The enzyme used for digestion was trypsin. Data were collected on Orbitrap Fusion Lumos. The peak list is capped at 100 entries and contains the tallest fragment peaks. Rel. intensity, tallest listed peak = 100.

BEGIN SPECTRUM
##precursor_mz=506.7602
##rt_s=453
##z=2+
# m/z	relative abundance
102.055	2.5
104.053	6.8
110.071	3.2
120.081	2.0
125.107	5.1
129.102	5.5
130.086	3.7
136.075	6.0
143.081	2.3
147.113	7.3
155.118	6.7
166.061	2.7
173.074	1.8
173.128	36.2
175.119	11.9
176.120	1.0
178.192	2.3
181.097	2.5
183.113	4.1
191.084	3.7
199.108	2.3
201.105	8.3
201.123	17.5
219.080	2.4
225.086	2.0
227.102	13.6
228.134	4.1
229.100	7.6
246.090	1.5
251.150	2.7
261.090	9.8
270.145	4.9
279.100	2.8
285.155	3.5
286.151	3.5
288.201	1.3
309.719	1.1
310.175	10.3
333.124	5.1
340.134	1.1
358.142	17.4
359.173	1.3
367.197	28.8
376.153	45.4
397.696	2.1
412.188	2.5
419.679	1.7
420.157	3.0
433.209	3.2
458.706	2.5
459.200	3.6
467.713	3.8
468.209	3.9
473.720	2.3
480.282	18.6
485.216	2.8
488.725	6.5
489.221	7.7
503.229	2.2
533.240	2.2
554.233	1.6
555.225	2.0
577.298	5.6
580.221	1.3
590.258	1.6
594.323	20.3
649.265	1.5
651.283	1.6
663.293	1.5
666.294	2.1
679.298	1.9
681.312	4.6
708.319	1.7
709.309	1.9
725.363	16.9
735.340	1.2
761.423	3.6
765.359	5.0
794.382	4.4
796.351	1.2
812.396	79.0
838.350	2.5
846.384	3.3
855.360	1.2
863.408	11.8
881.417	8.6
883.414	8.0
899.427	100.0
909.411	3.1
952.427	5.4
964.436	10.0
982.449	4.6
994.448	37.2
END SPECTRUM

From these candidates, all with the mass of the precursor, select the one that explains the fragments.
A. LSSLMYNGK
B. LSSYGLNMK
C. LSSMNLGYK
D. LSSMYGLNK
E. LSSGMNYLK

The peptide is LSSMNLGYK (C).

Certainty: 99%
Interpreted peaks:
m/z 104.053: M immonium
m/z 129.102: y1-H2O
m/z 130.086: y1-NH3
m/z 136.075: Y immonium
m/z 147.113: y1
m/z 173.128: a2
m/z 183.113: b2-H2O
m/z 191.084: SM-CO internal
m/z 201.123: b2
m/z 219.080: SM internal
m/z 228.134: NL internal
m/z 246.090: MN internal
m/z 270.145: b3-H2O
m/z 285.155: NLG internal
m/z 310.175: y2
m/z 333.124: SMN internal
m/z 359.173: MNL internal
m/z 367.197: y3
m/z 397.696: y7-H2O^2
m/z 420.157: SSMN internal
m/z 480.282: y4
m/z 533.240: b5
m/z 577.298: y5-NH3
m/z 594.323: y5
m/z 725.363: y6
m/z 794.382: y7-H2O
m/z 812.396: y7
m/z 881.417: y8-H2O
m/z 899.427: y8